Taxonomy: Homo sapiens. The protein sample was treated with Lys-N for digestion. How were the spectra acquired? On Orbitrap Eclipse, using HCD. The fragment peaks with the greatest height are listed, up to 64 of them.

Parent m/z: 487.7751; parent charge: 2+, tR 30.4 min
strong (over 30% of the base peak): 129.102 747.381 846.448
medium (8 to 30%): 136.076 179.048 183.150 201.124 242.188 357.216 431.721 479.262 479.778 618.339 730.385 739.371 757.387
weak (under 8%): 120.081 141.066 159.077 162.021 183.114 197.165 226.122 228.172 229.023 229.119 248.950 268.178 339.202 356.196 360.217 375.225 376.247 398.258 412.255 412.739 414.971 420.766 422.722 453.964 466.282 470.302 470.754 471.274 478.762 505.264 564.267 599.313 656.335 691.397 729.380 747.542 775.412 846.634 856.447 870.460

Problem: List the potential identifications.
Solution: KVELRVAC(+57.02) [confident]

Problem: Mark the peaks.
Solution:
ion	m/z
y1	179.048
b2	228.172
b3-H2O	339.202
b3	357.216
b4	470.302
precursor-H2O++	478.762
precursor-NH3++	479.262
y4	505.264
y5	618.339
y6-H2O	729.380
y6	747.381
y7	846.448

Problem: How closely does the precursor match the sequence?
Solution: Since the calculated m/z is 487.7762, the error works out to -2.3 ppm.